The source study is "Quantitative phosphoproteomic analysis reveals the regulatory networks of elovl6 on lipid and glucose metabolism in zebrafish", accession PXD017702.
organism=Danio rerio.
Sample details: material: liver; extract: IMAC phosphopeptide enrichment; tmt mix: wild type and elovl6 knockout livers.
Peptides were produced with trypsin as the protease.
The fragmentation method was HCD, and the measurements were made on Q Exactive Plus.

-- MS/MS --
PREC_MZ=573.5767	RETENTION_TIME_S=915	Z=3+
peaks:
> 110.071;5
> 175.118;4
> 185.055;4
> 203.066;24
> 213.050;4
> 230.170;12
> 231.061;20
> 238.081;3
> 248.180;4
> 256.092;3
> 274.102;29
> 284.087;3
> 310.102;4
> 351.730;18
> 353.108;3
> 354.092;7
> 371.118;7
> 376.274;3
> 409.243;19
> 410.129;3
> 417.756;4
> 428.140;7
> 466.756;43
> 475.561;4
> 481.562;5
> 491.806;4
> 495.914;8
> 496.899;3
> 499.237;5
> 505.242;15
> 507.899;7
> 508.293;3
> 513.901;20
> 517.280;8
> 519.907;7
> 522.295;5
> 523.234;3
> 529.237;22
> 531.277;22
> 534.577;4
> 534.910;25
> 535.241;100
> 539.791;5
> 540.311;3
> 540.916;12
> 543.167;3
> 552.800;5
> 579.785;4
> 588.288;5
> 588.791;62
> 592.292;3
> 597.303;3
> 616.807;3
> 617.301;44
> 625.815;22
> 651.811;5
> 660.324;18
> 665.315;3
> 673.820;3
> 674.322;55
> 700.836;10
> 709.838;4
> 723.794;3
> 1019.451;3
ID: (tmt)-K(tmt)DDDEDGNAS(ph)D (almost certain, 99%)
PTMs: a TMT 6/10/11-plex tag on the N-terminus, a TMT 6/10/11-plex tag on K1 and phosphorylation on S10 | Formula: C59[13C]8H106N15[15N]2O33P | Precursor error: -0.2 ppm | Share of listed intensity explained: 49% | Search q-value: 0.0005 | Protein's organism: Danio rerio
Peaks accounted for:
351.73 b2^2
409.24 b3^2
466.76 b4^2
531.28 b5^2
588.79 b6^2
617.30 b7^2
674.32 b8^2
709.84 b9^2
203.07 y2-H3PO4
274.10 y3-H3PO4
579.79 b6-H2O^2
665.32 b8-H2O^2
700.84 b9-H2O^2
540.92 p-H3PO4^3
231.06 int. DD
230.17 whole tag